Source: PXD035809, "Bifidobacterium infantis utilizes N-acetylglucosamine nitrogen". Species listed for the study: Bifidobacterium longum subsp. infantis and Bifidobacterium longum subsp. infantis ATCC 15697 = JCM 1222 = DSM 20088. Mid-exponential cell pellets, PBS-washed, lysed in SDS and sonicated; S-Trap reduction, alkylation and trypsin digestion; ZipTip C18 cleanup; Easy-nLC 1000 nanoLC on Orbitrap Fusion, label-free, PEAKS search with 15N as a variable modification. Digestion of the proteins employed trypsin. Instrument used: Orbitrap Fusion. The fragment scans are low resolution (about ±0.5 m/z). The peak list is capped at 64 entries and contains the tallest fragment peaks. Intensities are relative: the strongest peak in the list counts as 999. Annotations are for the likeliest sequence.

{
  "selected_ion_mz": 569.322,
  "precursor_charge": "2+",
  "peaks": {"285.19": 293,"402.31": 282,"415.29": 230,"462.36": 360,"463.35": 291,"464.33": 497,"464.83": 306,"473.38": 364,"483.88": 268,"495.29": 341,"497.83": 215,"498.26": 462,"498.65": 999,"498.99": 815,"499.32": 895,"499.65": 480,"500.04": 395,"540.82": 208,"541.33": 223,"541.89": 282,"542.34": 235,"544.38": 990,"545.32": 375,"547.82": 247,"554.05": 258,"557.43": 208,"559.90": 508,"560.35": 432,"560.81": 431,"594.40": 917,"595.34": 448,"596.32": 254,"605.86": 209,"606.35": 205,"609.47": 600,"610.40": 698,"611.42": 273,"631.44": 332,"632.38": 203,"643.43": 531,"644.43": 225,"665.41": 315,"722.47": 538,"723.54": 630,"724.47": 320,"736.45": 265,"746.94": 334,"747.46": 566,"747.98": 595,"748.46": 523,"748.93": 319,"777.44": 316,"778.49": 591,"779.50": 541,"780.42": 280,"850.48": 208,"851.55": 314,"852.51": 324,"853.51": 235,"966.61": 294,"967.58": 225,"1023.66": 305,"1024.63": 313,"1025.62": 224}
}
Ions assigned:
- 402.31: y3 +NIR
- 473.38: y4 +A
- 544.38: y5 +A
- 643.43: y6 +V
- 464.33: y9++ +VGQ
- 495.29: b5
- 594.40: b6 +V
- 665.41: b7 +A
- 736.45: b8 +A
- 850.48: b9 +N
- 560.35: p-H2O++
- 545.32: y5 13C
- 595.34: b6 13C
- 644.43: y6 13C
First choice: [-17.0265]-QVVGQVAANIR - almost certain
Modified residues: cyclisation to pyroglutamate on the N-terminus
Formula: C49H84N16O15
Theoretical neutral mass: 1136.6302 Da
Intensity explained: 24%
Cleavages seen: 6 of 10
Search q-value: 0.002
Taxon: Bifidobacterium longum